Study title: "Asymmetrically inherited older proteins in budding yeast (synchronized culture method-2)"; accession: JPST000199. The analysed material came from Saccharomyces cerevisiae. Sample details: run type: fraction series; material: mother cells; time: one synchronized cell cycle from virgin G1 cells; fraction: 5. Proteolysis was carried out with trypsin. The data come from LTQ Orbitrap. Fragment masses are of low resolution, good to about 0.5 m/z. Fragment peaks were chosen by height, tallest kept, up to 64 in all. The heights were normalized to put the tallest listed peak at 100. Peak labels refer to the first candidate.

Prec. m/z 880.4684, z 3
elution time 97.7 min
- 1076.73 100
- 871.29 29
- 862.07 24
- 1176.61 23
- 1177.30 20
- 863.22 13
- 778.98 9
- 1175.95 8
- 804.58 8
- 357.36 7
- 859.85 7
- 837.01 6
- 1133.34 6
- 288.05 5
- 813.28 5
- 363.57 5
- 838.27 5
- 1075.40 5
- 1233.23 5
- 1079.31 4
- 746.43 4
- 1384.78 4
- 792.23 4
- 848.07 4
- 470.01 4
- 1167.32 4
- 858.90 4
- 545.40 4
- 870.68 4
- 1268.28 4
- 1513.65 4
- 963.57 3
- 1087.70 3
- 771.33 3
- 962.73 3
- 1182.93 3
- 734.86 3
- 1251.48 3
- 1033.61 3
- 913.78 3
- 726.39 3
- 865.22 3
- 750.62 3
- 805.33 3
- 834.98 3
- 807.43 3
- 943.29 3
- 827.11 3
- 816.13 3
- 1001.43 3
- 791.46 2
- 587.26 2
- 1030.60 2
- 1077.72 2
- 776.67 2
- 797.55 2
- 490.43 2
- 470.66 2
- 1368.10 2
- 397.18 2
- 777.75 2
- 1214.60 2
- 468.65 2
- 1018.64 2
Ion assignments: no ion series assigned
Top candidate: no reliable match
Measured neutral mass: 2638.383 Da